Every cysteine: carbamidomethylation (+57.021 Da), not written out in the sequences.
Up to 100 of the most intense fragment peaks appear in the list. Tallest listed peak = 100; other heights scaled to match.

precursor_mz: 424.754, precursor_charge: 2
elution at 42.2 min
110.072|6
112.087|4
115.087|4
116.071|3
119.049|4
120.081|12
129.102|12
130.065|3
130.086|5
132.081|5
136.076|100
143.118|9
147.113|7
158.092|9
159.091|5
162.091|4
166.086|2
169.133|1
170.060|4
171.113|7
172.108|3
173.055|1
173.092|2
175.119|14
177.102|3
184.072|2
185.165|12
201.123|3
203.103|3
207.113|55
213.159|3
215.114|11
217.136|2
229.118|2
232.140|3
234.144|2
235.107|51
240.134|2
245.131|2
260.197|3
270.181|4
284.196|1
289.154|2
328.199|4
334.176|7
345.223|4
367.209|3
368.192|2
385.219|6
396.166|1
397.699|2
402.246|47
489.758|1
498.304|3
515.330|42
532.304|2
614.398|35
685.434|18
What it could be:
* YAVIGLGR, 99%
Cleavages seen: 7 of 7
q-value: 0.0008
Protein's organism: Synechococcus elongatus
Precursor neutral mass: 847.493 Da
Specificity: one end was not made by the enzyme
Labelled peaks:
136.076 imm Y
207.113 a2
235.107 b2
402.246 y4
515.330 y5
614.398 y6
685.434 y7
175.119 y1
185.165 int VI-CO
215.114 y2-NH3
158.092 y1-NH3
143.118 int AV-CO
334.176 b3
171.113 int AV
385.219 y4-NH3
270.181 int VIG
345.223 y3
112.087 imm R-NH3
328.199 y3-NH3
213.159 int VI
498.304 y5-NH3
232.140 y2
284.196 int AVI

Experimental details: Sample organism: Synechococcus elongatus PCC 7942 = FACHB-805. Sample conditions: strain: PCC 7942; material: isolated thylakoid membranes; genotype: wild type; medium: BG11; treatment: growth light (40 µmol photons m-2 s-1); time: 14 days. Digestion was done with trypsin. Instrument used: Q Exactive.